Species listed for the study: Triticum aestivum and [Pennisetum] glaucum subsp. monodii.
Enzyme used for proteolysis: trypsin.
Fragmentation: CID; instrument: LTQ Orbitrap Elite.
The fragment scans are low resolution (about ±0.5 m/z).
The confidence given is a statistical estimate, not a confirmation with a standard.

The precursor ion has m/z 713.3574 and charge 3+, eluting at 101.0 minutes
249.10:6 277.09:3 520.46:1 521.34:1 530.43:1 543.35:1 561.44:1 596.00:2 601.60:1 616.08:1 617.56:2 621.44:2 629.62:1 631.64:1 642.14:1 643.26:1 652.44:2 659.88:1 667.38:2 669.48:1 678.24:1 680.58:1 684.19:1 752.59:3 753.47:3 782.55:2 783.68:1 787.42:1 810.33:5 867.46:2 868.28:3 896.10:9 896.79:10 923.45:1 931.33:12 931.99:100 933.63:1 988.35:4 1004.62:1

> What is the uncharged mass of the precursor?
2137.050 Da [(m/z − 1.00728) × 3].

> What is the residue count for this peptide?
Number of residues: 19.

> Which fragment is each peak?
249.10 a2, 277.09 b2, 752.59 y13^2, 896.10 y16^2, 931.33 y17^2, 988.35 y18^2

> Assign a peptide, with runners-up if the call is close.
YLAGDDISLADLSHFPFTR - 0.99